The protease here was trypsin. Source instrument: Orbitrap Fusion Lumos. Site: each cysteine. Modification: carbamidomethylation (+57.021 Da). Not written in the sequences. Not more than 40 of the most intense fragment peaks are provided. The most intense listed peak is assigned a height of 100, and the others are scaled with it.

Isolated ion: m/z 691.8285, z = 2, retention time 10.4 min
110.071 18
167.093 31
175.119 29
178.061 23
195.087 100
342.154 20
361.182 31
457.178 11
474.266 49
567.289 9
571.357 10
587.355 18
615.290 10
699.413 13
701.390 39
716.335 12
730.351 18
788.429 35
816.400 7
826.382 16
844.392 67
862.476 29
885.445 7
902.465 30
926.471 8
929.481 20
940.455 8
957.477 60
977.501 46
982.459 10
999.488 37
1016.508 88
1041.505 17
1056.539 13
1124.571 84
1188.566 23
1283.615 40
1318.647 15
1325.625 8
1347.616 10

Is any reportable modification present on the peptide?
Yes. Modification entry: oxidation on M10.

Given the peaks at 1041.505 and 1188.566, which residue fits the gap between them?
The two peaks differ by 147.061; this matches phenylalanine (F), residue mass 147.068.

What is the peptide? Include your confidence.
GHFDYQSLLM[Oxidation]R
Conf.: 0.99

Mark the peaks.
175.119 y1 +R; 926.471 y7; 1041.505 y8 +D; 1188.566 y9 +F; 1325.625 y10 +H; 195.087 b2 +GH; 342.154 b3 +F; 457.178 b4 +D; 571.357 y5-CH4SO; 699.413 y6-CH4SO; 862.476 y7-CH4SO; 977.501 y8-CH4SO; 1124.571 y9-CH4SO; 167.093 a2; 110.071 imm. H

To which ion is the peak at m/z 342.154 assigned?
For m/z 342.154, the assignment is b3: the first 3 residues (GHF), charge 1+.

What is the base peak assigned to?
The ion observed at m/z 195.087 is b2. It represents the first 2 residues (GH), charge 1+.

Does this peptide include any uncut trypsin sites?
No.

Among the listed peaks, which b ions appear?
b2, b3 and b4.